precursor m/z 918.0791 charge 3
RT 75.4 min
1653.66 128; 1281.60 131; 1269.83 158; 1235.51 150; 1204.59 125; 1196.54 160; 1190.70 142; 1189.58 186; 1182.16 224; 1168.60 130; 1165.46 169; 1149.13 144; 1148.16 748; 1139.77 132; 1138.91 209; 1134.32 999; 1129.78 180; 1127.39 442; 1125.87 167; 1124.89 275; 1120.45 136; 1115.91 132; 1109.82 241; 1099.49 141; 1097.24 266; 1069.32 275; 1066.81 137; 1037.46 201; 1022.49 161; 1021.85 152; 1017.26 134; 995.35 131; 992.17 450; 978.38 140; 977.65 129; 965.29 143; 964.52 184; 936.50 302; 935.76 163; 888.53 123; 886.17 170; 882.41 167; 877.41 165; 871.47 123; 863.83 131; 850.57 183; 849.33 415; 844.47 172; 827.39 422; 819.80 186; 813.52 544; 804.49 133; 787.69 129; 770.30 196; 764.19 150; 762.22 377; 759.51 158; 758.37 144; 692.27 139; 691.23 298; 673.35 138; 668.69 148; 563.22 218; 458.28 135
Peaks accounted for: 458.28 [b5] | 563.22 [y5] | 691.23 [y6] | 692.27 [y6 iso1] | 762.22 [y7] | 770.30 [b8] | 804.49 [b15-H2O++] | 813.52 [b15++] | 849.33 [y8] | 978.38 [b10-H2O] | 992.17 [y17++] | 1022.49 [b19-H2O++] | 1099.49 [y19++] | 1127.39 [y10] | 1148.16 [y20++] | 1196.54 [b22++] | 1204.59 [y21++]
Assignment: STGVLPTNPEESWQVYS[Formyl]SAQDSEGR - 0.25; or STGVLPTNPEESWQVYSS[Formyl]AQDSEGR - 0.10; or something unlisted - 0.65
The fragments leave the site open.

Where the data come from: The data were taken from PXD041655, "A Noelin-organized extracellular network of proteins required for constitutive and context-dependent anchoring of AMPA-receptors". Species listed for the study: Mus musculus and Rattus norvegicus. Conditions of this sample: method: Orbitrap Elite, nanoLC-MS/MS, CID top-10, positive; genotype: wild type; treatment: affinity purification with anti-His-tag antibody. The enzyme used for digestion was trypsin. Fragmented by CID. The fragment scans are low resolution (about ±0.5 m/z).